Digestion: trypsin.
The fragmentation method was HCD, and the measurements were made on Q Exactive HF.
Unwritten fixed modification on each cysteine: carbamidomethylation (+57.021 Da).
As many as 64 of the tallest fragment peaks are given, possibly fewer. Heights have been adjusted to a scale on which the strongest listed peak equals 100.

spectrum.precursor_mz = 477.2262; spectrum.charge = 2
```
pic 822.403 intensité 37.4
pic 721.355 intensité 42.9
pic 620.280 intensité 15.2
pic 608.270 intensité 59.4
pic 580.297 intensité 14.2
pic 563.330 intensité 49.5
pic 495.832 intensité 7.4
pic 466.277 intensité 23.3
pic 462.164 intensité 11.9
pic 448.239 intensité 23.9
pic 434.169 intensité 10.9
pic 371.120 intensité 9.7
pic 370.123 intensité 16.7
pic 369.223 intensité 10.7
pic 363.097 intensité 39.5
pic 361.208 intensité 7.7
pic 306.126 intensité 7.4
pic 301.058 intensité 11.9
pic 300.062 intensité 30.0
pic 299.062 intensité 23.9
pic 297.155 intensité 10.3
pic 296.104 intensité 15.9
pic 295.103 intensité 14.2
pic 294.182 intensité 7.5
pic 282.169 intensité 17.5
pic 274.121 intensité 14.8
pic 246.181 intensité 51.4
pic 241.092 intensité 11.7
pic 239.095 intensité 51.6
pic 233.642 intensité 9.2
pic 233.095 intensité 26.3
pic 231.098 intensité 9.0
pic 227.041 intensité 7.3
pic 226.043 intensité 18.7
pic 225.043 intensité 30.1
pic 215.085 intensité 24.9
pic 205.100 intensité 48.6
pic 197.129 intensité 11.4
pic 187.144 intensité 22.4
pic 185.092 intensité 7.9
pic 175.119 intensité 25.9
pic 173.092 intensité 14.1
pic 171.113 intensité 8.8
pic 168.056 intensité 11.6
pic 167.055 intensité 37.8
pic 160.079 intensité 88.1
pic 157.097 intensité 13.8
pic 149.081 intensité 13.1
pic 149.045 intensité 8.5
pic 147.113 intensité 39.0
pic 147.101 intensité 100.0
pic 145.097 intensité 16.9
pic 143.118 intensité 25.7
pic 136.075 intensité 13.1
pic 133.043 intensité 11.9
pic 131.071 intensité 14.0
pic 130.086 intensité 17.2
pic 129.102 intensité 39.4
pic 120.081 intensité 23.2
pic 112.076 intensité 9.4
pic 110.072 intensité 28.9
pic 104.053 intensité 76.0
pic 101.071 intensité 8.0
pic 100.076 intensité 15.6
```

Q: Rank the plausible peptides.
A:
  MTICSDVK | 99%

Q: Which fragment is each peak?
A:
  147.113 y1
  246.181 y2
  361.208 y3
  448.239 y4
  608.270 y5
  721.355 y6
  822.403 y7
  233.095 b2
  129.102 y1-H2O
  130.086 y1-NH3
  215.085 b2-H2O
  205.100 a2
  363.097 CSD internal
  462.164 CSDV internal
  104.053 M immonium
  133.043 C(cam) immonium

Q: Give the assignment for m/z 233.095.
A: The annotation at m/z 233.095 is b2, which stands for the first 2 residues (MT), charge 1+.

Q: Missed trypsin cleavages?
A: Zero missed sites.

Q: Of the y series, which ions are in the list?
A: y1, y2, y3, y4, y5, y6 and y7.

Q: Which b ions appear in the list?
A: b2.